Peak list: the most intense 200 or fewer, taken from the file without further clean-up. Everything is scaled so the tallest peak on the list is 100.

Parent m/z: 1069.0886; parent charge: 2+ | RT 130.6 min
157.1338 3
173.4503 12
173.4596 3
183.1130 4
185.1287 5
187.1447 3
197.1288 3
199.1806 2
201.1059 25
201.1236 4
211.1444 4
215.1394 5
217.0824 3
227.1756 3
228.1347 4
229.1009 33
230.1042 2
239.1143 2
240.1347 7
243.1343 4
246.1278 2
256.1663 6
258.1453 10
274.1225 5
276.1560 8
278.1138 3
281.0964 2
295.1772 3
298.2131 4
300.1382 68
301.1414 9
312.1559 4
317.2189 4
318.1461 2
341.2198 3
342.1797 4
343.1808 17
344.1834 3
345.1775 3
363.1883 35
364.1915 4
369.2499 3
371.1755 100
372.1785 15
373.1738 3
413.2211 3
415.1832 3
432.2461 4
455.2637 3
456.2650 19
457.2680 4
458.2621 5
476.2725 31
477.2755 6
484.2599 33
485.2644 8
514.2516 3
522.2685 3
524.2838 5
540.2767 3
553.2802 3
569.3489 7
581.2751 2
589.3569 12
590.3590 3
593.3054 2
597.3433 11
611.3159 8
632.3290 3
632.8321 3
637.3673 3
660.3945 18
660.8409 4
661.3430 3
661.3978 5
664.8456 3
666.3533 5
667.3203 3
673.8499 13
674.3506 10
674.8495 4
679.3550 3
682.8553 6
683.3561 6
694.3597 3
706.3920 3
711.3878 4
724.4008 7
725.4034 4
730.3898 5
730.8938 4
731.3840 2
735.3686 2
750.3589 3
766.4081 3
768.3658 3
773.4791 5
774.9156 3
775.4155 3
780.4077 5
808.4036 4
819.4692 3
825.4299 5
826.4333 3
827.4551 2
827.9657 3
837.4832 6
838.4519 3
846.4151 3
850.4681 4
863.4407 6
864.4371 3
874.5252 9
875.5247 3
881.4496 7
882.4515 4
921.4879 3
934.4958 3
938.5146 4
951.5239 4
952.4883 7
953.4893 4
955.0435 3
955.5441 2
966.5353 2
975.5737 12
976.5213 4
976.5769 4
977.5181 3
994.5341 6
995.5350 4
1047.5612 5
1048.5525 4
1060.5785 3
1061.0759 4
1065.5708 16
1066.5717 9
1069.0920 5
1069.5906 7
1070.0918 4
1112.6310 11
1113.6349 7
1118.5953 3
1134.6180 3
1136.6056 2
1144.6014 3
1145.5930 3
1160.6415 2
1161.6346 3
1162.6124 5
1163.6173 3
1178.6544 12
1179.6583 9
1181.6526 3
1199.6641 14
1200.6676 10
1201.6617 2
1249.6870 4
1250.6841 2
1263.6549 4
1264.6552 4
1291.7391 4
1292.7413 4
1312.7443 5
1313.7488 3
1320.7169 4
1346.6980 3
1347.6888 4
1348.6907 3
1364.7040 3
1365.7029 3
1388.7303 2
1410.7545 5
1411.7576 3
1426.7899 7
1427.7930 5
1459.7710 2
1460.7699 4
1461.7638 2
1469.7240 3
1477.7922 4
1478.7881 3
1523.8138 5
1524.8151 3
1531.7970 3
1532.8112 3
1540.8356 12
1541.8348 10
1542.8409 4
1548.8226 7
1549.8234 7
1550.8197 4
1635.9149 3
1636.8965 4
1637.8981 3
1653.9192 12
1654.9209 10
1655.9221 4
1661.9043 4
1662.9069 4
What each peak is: int(AI-CO) = 157.1338 | int(LS-H2O) = 183.1130 | int(AI) = 185.1287 | int(TI-CO) = 187.1447 | int(TI-H2O) = 197.1288 | int(IL-CO) = 199.1806 | a2 = 201.1059 | int(LS) = 201.1236 | int(TI) = 215.1394 | int(SE) = 217.0824 | int(IL) = 227.1756 | int(LN) = 228.1347 | b2 = 229.1009 | b2 iso1 = 230.1042 | int(HT) = 239.1143 | int(AAI) = 256.1663 | y2-H2O = 258.1453 | int(MAA) = 274.1225 | y2 = 276.1560 | int(AIL) = 298.2131 | b3 = 300.1382 | b3 iso1 = 301.1414 | int(ILN) = 341.2198 | int(LNN) = 342.1797 | a4 = 343.1808 | a4 iso1 = 344.1834 | y3-H2O = 345.1775 | y3 = 363.1883 | y3 iso1 = 364.1915 | int(AAIL) = 369.2499 | b4 = 371.1755 | b4 iso1 = 372.1785 | int(ILNN) = 455.2637 | a5 = 456.2650 | a5 iso1 = 457.2680 | y4-H2O = 458.2621 | y4 = 476.2725 | y4 iso1 = 477.2755 | b5 = 484.2599 | b5 iso1 = 485.2644 | a6 = 569.3489 | y5 = 589.3569 | y5 iso1 = 590.3590 | b6 = 597.3433 | b12++ = 632.3290 | b12++ iso1 = 632.8321 | y6 = 660.3945 | y6 iso1 = 661.3978 | b13-H2O++ = 673.8499 | b13-H2O++ iso1 = 674.3506 | b13-H2O++ iso2 = 674.8495 | b13++ = 682.8553 | b13++ iso1 = 683.3561 | b7-NH3 = 694.3597 | b7 = 711.3878 | b14-H2O++ = 730.3898 | b14-H2O++ iso1 = 730.8938 | b15-NH3++ = 766.4081 | y7 = 773.4791 | b15++ = 774.9156 | b15++ iso1 = 775.4155 | b8-NH3 = 808.4036 | b8 = 825.4299 | b8 iso1 = 826.4333 | y8 = 874.5252 | y8 iso1 = 875.5247 | b9-NH3 = 921.4879 | b9 = 938.5146 | y18++ = 955.0435 | y18++ iso1 = 955.5441 | y9 = 975.5737 | y9 iso1 = 976.5769 | p-NH3++ = 1060.5785 | p-NH3++ iso1 = 1061.0759 | p++ = 1069.0920 | p++ iso1 = 1069.5906 | p++ iso2 = 1070.0918 | y10 = 1112.6310 | y10 iso1 = 1113.6349 | a11 = 1134.6180 | b11-H2O = 1144.6014 | b11 = 1162.6124 | b11 iso1 = 1163.6173 | y11-H2O = 1181.6526 | y11 = 1199.6641 | y11 iso1 = 1200.6676 | y11 iso2 = 1201.6617 | b12 = 1263.6549 | b12 iso1 = 1264.6552 | y12 = 1312.7443 | y12 iso1 = 1313.7488 | b13-H2O = 1346.6980 | b13 = 1364.7040 | b13 iso1 = 1365.7029 | y13 = 1426.7899 | y13 iso1 = 1427.7930 | b14-H2O = 1459.7710 | b14-NH3 = 1460.7699 | b14-NH3 iso1 = 1461.7638 | b14 = 1477.7922 | b14 iso1 = 1478.7881 | y14-NH3 = 1523.8138 | y14-NH3 iso1 = 1524.8151 | b15-NH3 = 1531.7970 | b15-NH3 iso1 = 1532.8112 | y14 = 1540.8356 | y14 iso1 = 1541.8348 | y14 iso2 = 1542.8409 | b15 = 1548.8226 | b15 iso1 = 1549.8234 | b15 iso2 = 1550.8197 | y15-H2O = 1635.9149 | y15-NH3 = 1636.8965 | y15-NH3 iso1 = 1637.8981 | y15 = 1653.9192 | y15 iso1 = 1654.9209 | y15 iso2 = 1655.9221 | b16 = 1661.9043 | b16 iso1 = 1662.9069
Proposed peptide: PMAAILNNLSHTTIAILSEK - 0.99
Modified residues: none | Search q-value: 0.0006 | Source protein: ABC transporter, substrate-binding protein, family 5 (oppA3, D5RBV3)

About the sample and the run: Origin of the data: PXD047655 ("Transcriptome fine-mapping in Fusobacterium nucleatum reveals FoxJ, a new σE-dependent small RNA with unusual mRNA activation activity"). Sample species: Fusobacterium nucleatum subsp. nucleatum ATCC 23726. Experimental condition: strain: ATCC 23726; material: cells; genome: NZ_CP028109.1. Proteins were proteolysed with trypsin. Run on Orbitrap Fusion, fragmented with HCD.